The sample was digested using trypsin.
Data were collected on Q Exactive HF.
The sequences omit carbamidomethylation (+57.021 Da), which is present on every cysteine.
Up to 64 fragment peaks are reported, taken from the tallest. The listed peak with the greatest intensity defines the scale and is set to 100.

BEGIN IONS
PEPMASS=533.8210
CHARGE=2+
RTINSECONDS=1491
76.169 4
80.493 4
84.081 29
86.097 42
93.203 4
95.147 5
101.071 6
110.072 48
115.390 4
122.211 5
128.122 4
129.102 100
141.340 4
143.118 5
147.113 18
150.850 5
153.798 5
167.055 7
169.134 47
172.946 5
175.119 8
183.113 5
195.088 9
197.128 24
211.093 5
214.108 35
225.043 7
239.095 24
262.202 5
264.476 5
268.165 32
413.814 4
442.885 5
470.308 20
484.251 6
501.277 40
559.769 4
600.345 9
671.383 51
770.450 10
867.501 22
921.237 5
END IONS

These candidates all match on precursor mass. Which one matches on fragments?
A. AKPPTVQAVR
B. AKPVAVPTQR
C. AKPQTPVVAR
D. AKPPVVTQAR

AKPVAVPTQR, option B. Matched b and y ions by option: 3 for A, 6 for B, 3 for C and 3 for D.

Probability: 98%
Explained peaks: y1 (175.119), y4 (501.277), y5 (600.345), y6 (671.383), y7 (770.450), y8 (867.501), y4-NH3 (484.251), b2-NH3 (183.113), internal-PVA (268.165), Imm-K-NH3 (84.081), Imm-Q (101.071)